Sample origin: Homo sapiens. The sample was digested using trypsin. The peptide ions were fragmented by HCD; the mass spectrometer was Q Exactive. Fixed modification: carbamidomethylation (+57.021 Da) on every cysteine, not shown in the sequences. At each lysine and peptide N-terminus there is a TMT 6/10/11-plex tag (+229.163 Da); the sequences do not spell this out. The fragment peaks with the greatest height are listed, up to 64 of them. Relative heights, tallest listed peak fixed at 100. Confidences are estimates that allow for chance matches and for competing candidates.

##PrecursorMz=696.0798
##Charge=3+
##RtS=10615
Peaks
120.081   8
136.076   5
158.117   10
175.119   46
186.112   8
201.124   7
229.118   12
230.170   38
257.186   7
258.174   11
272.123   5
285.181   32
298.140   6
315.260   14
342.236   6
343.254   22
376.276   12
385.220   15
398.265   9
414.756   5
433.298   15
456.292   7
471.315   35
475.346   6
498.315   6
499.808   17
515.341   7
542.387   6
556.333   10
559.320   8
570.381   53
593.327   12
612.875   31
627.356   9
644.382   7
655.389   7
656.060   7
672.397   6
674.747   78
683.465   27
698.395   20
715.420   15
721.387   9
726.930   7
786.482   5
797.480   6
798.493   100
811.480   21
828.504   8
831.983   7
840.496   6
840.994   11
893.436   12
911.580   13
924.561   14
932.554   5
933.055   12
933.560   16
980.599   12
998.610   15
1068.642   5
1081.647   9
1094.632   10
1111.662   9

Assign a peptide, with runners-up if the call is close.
{"IQVIDISM(ox)ILAEAIRR": "99%"}

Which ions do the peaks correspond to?
175.119 = y1 | 515.341 = y4 | 258.174 = y4^2 | 644.382 = y5 | 715.420 = y6 | 828.504 = y7 | 414.756 = y7^2 | 343.254 = b1 | 471.315 = b2 | 570.381 = b3 | 683.465 = b4 | 798.493 = b5 | 911.580 = b6 | 998.610 = b7 | 498.315 = y4-NH3 | 627.356 = y5-NH3 | 698.395 = y6-NH3 | 811.480 = y7-NH3 | 924.561 = y8-NH3 | 1111.662 = y10-CH4SO | 980.599 = b7-H2O | 1081.647 = b8-CH4SO | 315.260 = a1 | 542.387 = a3 | 674.747 = parent-CH4SO^3 | 201.124 = IS internal | 229.118 = ID internal | 272.123 = AEA internal | 230.170 = tag ion